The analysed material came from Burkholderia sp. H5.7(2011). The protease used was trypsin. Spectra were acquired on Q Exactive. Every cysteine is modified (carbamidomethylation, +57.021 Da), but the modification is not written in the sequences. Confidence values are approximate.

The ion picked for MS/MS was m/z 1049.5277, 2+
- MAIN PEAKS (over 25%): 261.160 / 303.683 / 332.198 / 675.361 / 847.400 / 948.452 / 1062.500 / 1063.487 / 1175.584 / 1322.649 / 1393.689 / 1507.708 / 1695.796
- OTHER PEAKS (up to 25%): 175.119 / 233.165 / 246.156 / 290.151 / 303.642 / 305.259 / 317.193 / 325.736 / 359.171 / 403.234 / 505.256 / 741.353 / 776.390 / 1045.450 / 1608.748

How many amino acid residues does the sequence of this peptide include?
Residues: 21.

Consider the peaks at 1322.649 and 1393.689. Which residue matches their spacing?
Difference 71.040, in line with alanine (A) (residue mass 71.037).

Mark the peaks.
175.12 y1; 246.16 y2; 317.19 y3; 505.26 y5; 675.36 y7; 847.40 y9; 948.45 y10; 1062.50 y11; 1175.58 y12; 1322.65 y13; 1393.69 y14; 1695.80 y17; 261.16 b2; 332.20 b3; 403.23 b4; 776.39 b8; 233.17 a2; 290.15 internal-FAA

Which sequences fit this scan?
IFAASTNAFINTGDGLGMAAR (99%)